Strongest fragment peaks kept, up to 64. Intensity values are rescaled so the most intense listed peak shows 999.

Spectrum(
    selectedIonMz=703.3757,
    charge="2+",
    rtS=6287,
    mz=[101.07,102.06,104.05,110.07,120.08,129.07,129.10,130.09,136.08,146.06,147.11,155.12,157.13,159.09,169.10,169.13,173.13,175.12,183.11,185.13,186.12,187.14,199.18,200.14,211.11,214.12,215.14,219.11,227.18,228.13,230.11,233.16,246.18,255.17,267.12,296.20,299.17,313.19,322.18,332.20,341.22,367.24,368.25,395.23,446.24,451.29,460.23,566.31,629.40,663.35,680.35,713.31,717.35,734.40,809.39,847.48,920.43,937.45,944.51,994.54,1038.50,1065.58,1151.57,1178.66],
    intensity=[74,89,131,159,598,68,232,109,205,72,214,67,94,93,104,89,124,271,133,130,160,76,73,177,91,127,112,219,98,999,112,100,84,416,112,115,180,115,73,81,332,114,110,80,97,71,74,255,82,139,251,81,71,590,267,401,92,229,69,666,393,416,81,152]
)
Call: (+27.99)-ILLTQENPFFR
Reliability: 0.80
Neutral mass: 1404.737 Da
Annotation: 101.07 -> Imm-Q | 102.06 -> Imm-E | 120.08 -> Imm-F | 175.12 -> y1 | 227.18 -> a2 | 255.17 -> b2 | 322.18 -> y2 | 368.25 -> b3 | 451.29 -> b4-H2O | 460.23 -> y7-H2O^2 | 566.31 -> y4 | 680.35 -> y5 | 809.39 -> y6 | 920.43 -> y7-NH3 | 937.45 -> y7 | 1038.50 -> y8 | 1151.57 -> y9

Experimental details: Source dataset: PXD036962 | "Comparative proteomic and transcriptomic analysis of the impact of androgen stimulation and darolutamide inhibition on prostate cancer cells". In terms of species, the sample is from Homo sapiens. Sample details: strain: VCaP; material: prostate cancer cell line. The digesting enzyme was trypsin. Acquired on Q Exactive Plus with HCD.